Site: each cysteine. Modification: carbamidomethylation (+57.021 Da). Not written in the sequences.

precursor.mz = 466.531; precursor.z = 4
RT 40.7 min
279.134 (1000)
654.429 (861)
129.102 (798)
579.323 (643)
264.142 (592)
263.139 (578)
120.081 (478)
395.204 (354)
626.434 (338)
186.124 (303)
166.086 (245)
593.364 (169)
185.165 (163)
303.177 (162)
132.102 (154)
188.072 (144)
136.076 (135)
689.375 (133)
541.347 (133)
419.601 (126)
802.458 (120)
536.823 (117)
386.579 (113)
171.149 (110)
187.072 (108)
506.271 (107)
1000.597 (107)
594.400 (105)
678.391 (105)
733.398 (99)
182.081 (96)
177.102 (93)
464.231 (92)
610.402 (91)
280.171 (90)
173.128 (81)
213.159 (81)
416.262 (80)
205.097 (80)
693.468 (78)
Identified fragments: 182.08 = y1 +Y | 395.20 = y3 +GR | 579.32 = y5 +LA | 678.39 = y6 +V | 186.12 = b2 +GK | 464.23 = b4 +FM | 689.38 = b6 +KP | 536.82 = b10^2+ | 593.36 = b11^2+ +L | 594.40 = int. PGKVVL | 120.08 = imm. F | 136.08 = imm. Y
Possible peptides:
1) GKFMKPGKVVLVLAGRY [0.99]
Modifications: none
Formula: C88H147N23O19S
Matched intensity: 29%
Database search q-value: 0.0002
Source protein: Large ribosomal subunit protein eL27 (RPL27, P61353)
Neutral mass: 1862.095 Da
Order not shown by the fragments: G1-K2, F3-M4, K5-P6, G7-V10, L13-A14, G15-R16

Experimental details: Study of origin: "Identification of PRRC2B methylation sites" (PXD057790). Sample source (organism): Homo sapiens. Sample details: strain: HEK 293T; extract: chymotrypsin digest. For digestion, chymotrypsin was used. The measurements used Q Exactive as the mass spectrometer and HCD for fragmentation.